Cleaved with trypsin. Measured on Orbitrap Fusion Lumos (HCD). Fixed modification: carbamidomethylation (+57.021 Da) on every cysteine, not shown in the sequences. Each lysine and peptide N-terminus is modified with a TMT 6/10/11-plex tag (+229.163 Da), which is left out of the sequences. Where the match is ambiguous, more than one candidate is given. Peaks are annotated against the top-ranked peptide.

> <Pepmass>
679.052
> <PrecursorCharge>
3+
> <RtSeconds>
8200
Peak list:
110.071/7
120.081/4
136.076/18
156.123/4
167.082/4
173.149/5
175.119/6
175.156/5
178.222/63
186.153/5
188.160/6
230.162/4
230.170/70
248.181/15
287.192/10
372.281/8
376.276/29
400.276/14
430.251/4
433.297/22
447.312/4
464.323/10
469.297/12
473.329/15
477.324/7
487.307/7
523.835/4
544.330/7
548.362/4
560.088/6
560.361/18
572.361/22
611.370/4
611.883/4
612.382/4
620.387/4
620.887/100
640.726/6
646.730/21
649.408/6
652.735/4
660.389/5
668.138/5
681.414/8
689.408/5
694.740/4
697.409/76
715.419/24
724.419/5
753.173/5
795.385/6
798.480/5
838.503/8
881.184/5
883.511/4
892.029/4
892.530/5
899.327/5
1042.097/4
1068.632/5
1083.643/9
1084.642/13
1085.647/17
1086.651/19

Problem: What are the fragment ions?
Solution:
ion	m/z
intact tag	230.170
b1	287.192
a2	372.281
y1	376.276
b2	400.276
b3-H3PO4	469.297
y5^2	523.835
y3	560.361
y6^2	572.361
y7-H2O^2	611.883
y7-H2O^2+i	612.382
y7^2	620.887
internal PPKE	681.414
y4	689.408
b5-H3PO4	697.409
b5	795.385

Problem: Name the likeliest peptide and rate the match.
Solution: GLS(ph)LDPPKEPSK, highly likely

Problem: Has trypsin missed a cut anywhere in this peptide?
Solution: 1; cleavage was missed after K8.

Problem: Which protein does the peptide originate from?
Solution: Multivesicular body subunit 12A (Mvb12a, Q78HU3), residues 166 to 177.

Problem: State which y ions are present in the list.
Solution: y1, y3, y4, y5, y6 and y7.